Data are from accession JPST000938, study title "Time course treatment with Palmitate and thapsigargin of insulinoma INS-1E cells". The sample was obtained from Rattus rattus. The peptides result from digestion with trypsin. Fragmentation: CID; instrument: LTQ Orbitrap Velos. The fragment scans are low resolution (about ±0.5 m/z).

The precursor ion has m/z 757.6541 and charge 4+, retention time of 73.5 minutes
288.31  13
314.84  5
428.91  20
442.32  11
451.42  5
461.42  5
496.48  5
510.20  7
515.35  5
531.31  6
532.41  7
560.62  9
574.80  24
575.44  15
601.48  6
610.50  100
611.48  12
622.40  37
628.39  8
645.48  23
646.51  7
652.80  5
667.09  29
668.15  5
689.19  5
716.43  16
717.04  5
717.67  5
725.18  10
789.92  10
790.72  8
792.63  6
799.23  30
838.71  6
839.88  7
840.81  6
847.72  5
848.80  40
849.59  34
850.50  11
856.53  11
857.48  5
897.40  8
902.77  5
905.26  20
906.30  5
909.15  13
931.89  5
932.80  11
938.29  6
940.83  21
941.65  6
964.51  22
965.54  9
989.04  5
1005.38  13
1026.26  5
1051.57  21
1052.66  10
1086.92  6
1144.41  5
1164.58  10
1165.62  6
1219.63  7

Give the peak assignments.
288.31  y2 +LR
531.31  y5 +GAD
645.48  y6 +N
964.51  y9 +DGF
1051.57  y10 +S
1164.58  y11 +L
799.23  y12²⁺ +K[+304.2054]
848.80  y13²⁺ +V
905.26  y14²⁺ +I
940.83  y15²⁺ +A
1005.38  y16²⁺ +E
725.18  y17³⁺ +Y
1144.41  y18²⁺ +D
442.32  b1 +[+304.2054]-H
628.39  b3 +GE
314.84  b3²⁺
856.53  b5 +ID
428.91  b5²⁺
1219.63  b8 +YEA
610.50  b8²⁺
667.09  b9²⁺ +I
716.43  b10²⁺ +V
932.80  b11²⁺ +K[+304.2054]
622.40  b11³⁺
646.51  y6 M+1
857.48  b5 M+1
965.54  y9 M+1
1052.66  y10 M+1
1165.62  y11 M+1

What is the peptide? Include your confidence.
  [+304.2054]-HGEIDYEAIVK[+304.2054]LSDGFNGADLR (secure)

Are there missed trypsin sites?
The count is 1, after K11.

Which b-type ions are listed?
b1, b3, b5, b8, b9, b10 and b11.

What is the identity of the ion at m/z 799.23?
The ion y12²⁺ gives the peak at m/z 799.23; it corresponds to the last 12 residues (KLSDGFNGADLR), charge 2+.

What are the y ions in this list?
y2, y5, y6, y9, y10, y11, y12, y13, y14, y15, y16, y17 and y18.